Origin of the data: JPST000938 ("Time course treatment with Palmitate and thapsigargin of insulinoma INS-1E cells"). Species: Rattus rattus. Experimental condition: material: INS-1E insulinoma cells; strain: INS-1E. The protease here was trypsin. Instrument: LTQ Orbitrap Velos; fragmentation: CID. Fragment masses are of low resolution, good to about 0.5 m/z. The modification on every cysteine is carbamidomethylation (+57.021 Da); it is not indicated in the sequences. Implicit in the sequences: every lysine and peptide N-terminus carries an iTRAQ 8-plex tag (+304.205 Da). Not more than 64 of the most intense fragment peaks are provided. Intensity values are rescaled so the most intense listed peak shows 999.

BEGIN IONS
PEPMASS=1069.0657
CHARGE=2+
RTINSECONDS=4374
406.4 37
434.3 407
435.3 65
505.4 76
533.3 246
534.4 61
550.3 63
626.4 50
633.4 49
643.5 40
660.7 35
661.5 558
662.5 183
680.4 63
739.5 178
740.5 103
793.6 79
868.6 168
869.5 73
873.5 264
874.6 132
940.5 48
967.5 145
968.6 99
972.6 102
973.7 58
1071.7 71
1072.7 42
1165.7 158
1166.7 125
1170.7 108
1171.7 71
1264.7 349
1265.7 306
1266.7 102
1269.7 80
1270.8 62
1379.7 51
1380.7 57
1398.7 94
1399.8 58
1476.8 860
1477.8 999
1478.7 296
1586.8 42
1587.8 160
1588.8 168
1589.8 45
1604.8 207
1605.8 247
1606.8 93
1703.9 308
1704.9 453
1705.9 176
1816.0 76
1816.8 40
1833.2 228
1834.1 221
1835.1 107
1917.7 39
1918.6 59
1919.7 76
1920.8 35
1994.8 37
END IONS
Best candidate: EVQPDVVVVELCQYR [confident]
Mods: only the fixed ones
Molecular formula: C87[13C]7H153N24[15N]O29S
Mass error: -1.1 ppm
Explained intensity: 66%
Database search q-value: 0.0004
Protein: TraB domain containing (Trabd, A0ABK0M1Y9)
Ion assignments: 406.4 is a1, 434.3 is b1, 435.3 is b1 isotope, 505.4 is a2, 533.3 is b2, 534.4 is b2 isotope, 626.4 is y4, 633.4 is a3, 643.5 is b3-H2O, 661.5 is b3, 662.5 is b3 isotope, 739.5 is y5, 868.6 is y6, 869.5 is y6 isotope, 873.5 is b5, 874.6 is b5 isotope, 967.5 is y7, 968.6 is y7 isotope, 972.6 is b6, 973.7 is b6 isotope, 1071.7 is b7, 1072.7 is b7 isotope, 1165.7 is y9, 1166.7 is y9 isotope, 1170.7 is b8, 1171.7 is b8 isotope, 1264.7 is y10, 1265.7 is y10 isotope, 1269.7 is b9, 1270.8 is b9 isotope, 1379.7 is y11, 1380.7 is b10-H2O, 1398.7 is b10, 1399.8 is b10 isotope, 1476.8 is y12, 1586.8 is y13-H2O, 1587.8 is y13-NH3, 1588.8 is y13-NH3 isotope, 1604.8 is y13, 1605.8 is y13 isotope, 1703.9 is y14